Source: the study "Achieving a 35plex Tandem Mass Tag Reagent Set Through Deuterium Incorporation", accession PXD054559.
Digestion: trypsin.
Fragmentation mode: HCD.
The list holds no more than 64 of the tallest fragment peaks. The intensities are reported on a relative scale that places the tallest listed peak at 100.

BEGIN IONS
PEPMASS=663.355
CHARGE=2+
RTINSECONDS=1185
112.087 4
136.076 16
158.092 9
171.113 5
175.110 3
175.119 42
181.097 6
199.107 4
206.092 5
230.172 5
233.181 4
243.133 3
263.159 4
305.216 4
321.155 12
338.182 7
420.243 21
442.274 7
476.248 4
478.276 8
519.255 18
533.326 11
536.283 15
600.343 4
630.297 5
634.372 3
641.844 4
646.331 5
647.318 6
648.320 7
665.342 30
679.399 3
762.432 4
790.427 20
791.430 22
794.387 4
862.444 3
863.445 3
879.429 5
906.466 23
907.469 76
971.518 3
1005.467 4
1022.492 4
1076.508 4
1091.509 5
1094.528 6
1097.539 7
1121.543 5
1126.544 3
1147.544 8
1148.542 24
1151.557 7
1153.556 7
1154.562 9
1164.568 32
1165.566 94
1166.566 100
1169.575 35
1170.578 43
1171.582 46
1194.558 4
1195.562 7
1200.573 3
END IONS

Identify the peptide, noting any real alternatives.
[+304.2071]-DLEQPTYR - 95%

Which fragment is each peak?
| m/z | ion |
|---|---|
| 175.12 | y1 |
| 338.18 | y2 |
| 536.28 | y4 |
| 906.47 | y7 |
| 420.24 | b1 |
| 533.33 | b2 |
| 790.43 | b4 |
| 158.09 | y1-NH3 |
| 321.16 | y2-NH3 |
| 519.26 | y4-NH3 |
| 646.33 | y5-H2O |
| 647.32 | y5-NH3 |
| 634.37 | a3 |
| 762.43 | a4 |
| 112.09 | immonium R-NH3 |
| 136.08 | immonium Y |
| 305.22 | intact tag |

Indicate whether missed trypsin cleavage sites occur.
Zero.